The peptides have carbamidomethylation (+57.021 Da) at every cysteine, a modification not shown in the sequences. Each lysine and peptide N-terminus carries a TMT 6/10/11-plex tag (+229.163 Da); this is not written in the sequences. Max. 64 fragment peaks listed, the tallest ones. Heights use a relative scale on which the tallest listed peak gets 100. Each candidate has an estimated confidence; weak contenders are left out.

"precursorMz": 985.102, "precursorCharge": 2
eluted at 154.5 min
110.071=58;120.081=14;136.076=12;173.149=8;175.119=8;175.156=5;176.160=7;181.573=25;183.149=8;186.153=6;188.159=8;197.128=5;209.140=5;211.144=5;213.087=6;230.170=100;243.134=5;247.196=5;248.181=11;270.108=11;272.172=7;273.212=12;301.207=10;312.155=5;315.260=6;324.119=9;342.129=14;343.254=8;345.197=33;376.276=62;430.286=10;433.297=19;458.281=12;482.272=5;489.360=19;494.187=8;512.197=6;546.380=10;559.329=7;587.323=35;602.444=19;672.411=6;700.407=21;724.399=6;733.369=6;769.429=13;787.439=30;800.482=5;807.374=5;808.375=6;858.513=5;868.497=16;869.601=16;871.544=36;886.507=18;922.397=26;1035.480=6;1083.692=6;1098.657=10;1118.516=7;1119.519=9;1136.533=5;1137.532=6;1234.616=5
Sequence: DIELSVVLPGDILK
Certainty: high, 99%
Modifications: only the fixed ones; Formula: C85[13C]8H159N17[15N]2O26; Matched intensity: 52%; Cleavages seen: 10 of 13; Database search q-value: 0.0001; Protein match: Cordon-bleu protein-like 1 (Cobll1, Q3UMF0); Residues: 101-114
Peak annotations:
110.071=58 = n/a;120.081=14 = n/a;136.076=12 = n/a;173.149=8 = n/a;175.119=8 = n/a;175.156=5 = n/a;176.160=7 = n/a;181.573=25 = n/a;183.149=8 = n/a;186.153=6 = n/a;188.159=8 = n/a;197.128=5 = n/a;209.140=5 = n/a;211.144=5 = n/a;213.087=6 = n/a;230.170=100 = whole tag;243.134=5 = n/a;247.196=5 = n/a;248.181=11 = n/a;270.108=11 = int(PGD);272.172=7 = n/a;273.212=12 = n/a;301.207=10 = n/a;312.155=5 = n/a;315.260=6 = n/a;324.119=9 = n/a;342.129=14 = n/a;343.254=8 = n/a;345.197=33 = b1;376.276=62 = y1;430.286=10 = a2;433.297=19 = n/a;458.281=12 = b2;482.272=5 = n/a;489.360=19 = y2;494.187=8 = n/a;512.197=6 = n/a;546.380=10 = n/a;559.329=7 = a3;587.323=35 = b3;602.444=19 = y3;672.411=6 = a4;700.407=21 = b4;724.399=6 = n/a;733.369=6 = n/a;769.429=13 = b5-H2O;787.439=30 = b5;800.482=5 = n/a;807.374=5 = n/a;808.375=6 = n/a;858.513=5 = a6;868.497=16 = b6-H2O;869.601=16 = n/a;871.544=36 = y6;886.507=18 = b6;922.397=26 = n/a;1035.480=6 = n/a;1083.692=6 = y8;1098.657=10 = b8;1118.516=7 = n/a;1119.519=9 = n/a;1136.533=5 = n/a;1137.532=6 = n/a;1234.616=5 = n/a

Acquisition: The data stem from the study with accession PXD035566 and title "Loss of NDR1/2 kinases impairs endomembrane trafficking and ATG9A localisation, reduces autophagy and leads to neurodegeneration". The sample analysed here came from Mus musculus. Sample conditions: strain: C57BL/6J background; material: hippocampus; time: postnatal day 20; extract: total proteome (phospho-enrichment flow-through), high-pH reversed-phase fraction; tmt mix: 5 control and 5 Ndr1/2 double knockout hippocampi; fraction: high-pH fraction 4. Digestion was done with trypsin. Acquisition details: instrument Orbitrap Eclipse, fragmentation HCD.